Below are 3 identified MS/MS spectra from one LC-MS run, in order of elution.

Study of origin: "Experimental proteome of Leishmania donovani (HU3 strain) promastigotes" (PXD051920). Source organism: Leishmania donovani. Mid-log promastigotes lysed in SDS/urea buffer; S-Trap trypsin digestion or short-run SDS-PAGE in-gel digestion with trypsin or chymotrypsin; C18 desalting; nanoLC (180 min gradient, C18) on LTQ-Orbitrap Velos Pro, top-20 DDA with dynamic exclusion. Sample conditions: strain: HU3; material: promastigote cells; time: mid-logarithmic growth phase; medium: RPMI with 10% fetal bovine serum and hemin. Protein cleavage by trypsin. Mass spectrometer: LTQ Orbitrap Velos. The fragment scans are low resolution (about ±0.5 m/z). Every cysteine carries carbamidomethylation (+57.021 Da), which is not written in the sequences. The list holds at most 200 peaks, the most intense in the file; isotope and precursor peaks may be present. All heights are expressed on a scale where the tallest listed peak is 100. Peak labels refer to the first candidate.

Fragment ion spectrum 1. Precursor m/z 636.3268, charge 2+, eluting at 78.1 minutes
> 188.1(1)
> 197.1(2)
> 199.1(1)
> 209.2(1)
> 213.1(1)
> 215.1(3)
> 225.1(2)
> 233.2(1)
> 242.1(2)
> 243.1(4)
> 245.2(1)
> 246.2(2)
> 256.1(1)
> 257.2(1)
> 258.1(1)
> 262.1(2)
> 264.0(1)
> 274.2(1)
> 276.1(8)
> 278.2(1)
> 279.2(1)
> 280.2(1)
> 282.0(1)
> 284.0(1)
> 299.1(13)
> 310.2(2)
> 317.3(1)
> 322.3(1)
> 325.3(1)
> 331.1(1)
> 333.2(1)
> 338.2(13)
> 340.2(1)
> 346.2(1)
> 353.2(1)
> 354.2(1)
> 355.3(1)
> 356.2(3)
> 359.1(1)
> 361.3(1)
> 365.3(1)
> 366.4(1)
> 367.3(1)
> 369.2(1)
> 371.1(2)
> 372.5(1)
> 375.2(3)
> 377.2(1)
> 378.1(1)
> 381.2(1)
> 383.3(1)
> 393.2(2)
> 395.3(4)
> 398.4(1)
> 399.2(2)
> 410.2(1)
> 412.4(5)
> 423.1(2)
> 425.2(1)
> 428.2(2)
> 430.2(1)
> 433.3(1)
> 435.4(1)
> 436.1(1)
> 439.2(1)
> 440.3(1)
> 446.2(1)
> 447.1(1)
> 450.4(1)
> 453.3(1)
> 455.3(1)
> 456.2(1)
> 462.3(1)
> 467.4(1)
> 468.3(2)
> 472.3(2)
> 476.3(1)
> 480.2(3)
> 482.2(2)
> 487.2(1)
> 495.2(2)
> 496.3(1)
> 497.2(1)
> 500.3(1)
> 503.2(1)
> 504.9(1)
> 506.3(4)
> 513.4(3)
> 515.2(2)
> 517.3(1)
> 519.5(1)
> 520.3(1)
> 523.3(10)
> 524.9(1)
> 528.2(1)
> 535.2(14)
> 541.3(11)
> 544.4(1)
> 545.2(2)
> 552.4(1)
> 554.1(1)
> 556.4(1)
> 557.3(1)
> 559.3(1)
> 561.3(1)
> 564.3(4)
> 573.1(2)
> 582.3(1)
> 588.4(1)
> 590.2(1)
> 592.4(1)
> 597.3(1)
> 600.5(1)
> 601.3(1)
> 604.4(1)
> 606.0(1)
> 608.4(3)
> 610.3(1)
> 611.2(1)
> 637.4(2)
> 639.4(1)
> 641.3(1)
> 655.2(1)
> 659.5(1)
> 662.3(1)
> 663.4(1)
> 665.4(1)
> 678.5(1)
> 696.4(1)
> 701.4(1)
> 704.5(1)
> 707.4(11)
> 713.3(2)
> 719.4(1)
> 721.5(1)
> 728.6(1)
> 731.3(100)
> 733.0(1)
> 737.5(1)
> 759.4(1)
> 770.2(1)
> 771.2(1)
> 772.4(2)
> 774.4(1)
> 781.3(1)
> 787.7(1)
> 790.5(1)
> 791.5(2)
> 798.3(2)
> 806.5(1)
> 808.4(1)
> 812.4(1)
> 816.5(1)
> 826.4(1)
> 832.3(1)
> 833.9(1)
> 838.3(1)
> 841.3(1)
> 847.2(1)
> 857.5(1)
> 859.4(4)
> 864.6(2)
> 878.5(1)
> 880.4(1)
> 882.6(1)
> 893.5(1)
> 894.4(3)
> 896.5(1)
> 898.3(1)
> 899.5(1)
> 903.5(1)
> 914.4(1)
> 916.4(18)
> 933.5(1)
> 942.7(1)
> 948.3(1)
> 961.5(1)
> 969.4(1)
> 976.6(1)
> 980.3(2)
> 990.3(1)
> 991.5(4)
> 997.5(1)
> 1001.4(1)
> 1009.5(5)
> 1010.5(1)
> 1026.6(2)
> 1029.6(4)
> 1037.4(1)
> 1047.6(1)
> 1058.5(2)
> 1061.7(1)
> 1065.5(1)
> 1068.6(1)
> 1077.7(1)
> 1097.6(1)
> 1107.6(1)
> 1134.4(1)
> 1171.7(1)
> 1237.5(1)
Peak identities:
mz,ion
246.2,y2
375.2,y3
535.2,y4
731.3,y6
859.4,y7
916.4,y8
1029.6,y9
515.2,y9²⁺
243.1,b2
356.2,b3
541.3,b5
713.3,y6-H2O
506.3,y9-H2O²⁺
338.2,b3-H2O
395.3,b4-H2O
523.3,b5-H2O
1009.5,b9-NH3
215.1,a2
1010.5,b9-NH3 isotope
Peptide: ELLGQPVCEAR
Match probability: 99%
Mods: only the fixed ones
Explained intensity: 47%
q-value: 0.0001

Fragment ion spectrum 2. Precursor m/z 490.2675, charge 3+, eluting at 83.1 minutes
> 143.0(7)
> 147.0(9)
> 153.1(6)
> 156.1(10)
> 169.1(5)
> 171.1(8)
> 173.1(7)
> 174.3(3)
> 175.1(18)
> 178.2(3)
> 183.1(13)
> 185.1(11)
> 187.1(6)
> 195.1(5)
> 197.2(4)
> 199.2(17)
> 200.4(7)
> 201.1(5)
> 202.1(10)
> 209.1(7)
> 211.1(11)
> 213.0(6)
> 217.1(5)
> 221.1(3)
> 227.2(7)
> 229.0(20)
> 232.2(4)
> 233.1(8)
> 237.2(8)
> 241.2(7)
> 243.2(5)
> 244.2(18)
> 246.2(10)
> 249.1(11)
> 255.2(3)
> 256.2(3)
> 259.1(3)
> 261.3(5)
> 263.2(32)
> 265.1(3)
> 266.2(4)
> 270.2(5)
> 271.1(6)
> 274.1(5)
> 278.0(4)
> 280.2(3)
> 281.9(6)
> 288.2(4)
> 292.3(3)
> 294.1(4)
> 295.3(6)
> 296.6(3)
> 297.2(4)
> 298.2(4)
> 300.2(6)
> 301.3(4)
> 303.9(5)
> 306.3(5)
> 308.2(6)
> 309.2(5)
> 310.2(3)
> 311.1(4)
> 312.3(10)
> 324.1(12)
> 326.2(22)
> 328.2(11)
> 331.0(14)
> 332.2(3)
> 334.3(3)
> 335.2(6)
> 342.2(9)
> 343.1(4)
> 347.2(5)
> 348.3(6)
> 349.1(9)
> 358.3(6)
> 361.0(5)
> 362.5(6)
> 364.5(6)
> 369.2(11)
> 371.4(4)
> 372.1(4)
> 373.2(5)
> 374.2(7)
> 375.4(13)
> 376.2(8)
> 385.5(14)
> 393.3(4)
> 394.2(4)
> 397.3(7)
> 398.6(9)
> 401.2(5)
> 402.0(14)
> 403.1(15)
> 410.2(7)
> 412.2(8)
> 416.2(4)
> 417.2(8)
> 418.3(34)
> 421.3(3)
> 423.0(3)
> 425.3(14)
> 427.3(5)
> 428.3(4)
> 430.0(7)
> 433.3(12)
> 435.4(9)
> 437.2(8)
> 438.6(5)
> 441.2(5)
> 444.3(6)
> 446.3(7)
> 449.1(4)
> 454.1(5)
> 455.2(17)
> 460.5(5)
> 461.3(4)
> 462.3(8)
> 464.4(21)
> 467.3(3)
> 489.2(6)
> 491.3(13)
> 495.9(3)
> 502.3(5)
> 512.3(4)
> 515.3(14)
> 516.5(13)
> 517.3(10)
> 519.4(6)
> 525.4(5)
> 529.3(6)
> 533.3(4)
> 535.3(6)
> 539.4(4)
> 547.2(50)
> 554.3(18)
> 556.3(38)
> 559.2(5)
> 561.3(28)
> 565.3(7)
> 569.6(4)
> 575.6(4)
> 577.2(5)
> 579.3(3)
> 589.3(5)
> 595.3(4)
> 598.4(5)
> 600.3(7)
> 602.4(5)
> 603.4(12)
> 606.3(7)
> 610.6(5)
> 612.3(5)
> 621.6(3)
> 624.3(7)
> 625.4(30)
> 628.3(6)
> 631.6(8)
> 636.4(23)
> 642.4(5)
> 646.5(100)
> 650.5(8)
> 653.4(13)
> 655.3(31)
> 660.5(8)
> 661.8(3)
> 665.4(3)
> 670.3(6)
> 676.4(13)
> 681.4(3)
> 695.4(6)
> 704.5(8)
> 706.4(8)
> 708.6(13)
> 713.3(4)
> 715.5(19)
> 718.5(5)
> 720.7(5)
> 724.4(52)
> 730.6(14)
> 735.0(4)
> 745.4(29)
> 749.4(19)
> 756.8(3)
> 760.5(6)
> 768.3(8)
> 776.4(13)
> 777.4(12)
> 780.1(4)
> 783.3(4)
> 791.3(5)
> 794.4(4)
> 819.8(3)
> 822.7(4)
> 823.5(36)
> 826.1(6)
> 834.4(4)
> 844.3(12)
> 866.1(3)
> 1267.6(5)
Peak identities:
mz,ion
147.0,y1
347.2,y3
418.3,y4
547.2,y5
646.5,y6
745.4,y7
455.2,b4
554.3,b5
625.4,b6
724.4,b7
823.5,b8
437.2,b4-H2O
233.1,a2
Peptide: YPGHVAVVVEAAEK
Match probability: 99%
Mods: none
Explained intensity: 22%
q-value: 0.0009

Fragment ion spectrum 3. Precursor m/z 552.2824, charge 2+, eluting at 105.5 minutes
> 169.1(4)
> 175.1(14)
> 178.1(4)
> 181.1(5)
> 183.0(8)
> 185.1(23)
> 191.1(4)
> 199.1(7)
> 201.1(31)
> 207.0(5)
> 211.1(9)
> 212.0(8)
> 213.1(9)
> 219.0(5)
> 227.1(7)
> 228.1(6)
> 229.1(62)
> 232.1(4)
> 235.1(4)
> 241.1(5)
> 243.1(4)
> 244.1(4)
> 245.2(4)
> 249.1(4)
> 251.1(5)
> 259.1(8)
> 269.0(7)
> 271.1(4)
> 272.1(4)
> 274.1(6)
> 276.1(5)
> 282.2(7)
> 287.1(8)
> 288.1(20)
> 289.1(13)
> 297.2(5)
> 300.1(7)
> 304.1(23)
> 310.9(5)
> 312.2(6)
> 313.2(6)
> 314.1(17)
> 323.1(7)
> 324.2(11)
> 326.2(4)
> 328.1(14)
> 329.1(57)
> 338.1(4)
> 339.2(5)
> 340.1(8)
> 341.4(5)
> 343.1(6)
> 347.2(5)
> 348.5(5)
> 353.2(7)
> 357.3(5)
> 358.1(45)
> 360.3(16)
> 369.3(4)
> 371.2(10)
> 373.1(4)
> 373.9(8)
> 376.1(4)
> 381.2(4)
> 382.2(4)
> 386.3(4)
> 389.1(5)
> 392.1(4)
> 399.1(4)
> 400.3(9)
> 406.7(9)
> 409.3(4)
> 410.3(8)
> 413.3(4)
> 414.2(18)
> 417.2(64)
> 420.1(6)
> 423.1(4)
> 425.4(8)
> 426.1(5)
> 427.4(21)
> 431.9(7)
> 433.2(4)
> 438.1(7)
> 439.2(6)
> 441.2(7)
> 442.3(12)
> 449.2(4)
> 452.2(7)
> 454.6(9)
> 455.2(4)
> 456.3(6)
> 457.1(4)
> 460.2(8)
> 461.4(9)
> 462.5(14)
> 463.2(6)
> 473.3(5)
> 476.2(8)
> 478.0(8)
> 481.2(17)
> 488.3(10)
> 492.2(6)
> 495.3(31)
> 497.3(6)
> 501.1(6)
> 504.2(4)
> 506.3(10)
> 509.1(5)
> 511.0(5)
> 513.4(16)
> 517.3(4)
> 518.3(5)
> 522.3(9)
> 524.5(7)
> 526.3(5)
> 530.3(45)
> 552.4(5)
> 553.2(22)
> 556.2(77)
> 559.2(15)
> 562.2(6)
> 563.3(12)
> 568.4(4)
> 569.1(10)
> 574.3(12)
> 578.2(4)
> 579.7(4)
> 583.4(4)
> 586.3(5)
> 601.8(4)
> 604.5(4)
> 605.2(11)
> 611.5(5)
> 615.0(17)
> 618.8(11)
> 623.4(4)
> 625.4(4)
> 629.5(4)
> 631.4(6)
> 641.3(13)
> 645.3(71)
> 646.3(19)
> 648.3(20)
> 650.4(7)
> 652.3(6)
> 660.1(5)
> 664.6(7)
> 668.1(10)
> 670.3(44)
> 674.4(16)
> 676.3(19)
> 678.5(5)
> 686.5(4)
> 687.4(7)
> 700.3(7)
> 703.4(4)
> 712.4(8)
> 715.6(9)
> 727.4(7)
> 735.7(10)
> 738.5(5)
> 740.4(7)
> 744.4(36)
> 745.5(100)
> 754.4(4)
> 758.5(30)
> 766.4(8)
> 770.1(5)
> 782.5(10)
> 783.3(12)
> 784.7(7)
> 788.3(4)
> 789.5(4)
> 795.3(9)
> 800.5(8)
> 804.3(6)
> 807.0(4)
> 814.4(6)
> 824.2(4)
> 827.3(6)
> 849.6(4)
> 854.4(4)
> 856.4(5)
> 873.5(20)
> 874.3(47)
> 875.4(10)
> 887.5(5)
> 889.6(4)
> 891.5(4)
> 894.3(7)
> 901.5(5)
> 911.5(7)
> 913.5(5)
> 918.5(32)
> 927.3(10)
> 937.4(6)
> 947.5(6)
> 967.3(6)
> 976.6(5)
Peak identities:
mz,ion
175.1,y1
304.1,y2
417.2,y3
530.3,y4
645.3,y5
758.5,y6
918.5,y7
488.3,y8²⁺
574.3,b5
687.4,b6
800.5,b7
287.1,y2-NH3
400.3,y3-NH3
328.1,b3-H2O
329.1,b3-NH3
441.2,b4-H2O
556.2,b5-H2O
670.3,b6-NH3
646.3,y5 isotope
Peptide: QGCLDLLER
Match probability: 99%
Mods: only the fixed ones
Explained intensity: 25%
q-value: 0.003